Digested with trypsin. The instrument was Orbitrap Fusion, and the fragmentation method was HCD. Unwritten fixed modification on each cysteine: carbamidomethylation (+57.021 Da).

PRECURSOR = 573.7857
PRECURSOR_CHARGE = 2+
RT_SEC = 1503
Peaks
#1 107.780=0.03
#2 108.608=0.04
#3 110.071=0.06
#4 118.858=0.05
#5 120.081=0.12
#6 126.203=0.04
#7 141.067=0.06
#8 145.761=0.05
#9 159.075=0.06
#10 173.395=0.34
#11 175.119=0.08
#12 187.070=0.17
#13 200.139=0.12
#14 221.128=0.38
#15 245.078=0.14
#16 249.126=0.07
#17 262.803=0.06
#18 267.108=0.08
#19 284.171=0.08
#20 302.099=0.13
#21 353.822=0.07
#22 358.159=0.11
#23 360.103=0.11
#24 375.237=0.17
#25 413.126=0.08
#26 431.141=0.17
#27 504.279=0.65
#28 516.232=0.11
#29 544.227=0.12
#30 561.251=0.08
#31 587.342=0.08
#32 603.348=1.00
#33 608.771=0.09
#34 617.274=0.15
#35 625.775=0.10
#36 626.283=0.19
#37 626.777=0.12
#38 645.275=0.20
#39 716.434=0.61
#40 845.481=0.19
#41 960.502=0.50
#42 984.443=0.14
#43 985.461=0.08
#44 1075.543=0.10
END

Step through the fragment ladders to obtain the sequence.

The precursor, m/z 573.7857 with charge state 2+, has neutral mass 1145.557 Da.

y ions, from the C-terminus, starting at water plus a proton (19.018):
y1 175.119: +156.101 = R
y3 375.237: +200.118 = a gap (could be L/I + S, or T + V, in either order)
y4 504.279: +129.042 = possibly E
y5 603.348: +99.069 = V
y6 716.434: +113.086 = L/I
y7 845.481: +129.047 = E
y8 960.502: +115.021 = D
y9 1075.543: +115.041 = D
What is left from the last y ion to MH+: 71.02 = A

b series (read from the N-terminus; start 1.007, a proton):
b ion 187.070: +186.063 = a gap (could be W, or A + D, or E + G, in either order)
b ion 302.099: +115.029 = D
b ion 431.141: +129.042 = E
b ion 544.227: +113.086 = L/I

That gives ADDELV[129.042 Da][200.118 Da]R; these steps do not settle the rest. Mass does not tell L from I, so L stands for either.

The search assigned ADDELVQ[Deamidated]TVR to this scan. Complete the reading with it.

129.042 Da is Q[Deamidated], whose residues add up to 129.043.
200.118 Da is TV, whose residues add up to 200.116.
Whole peptide: calculated 1145.556 Da, measured 1145.557.

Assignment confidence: 0.99
Annotation:
a2: 159.075
y1: 175.119
b2: 187.070
internal DE: 245.078
b3: 302.099
internal DEL: 358.159
internal DDE: 360.103
y3: 375.237
b4-H2O: 413.126
b4: 431.141
y4: 504.279
a5: 516.232
b5: 544.227
y5: 603.348
y6: 716.434
y7: 845.481
y8: 960.502
y9: 1075.543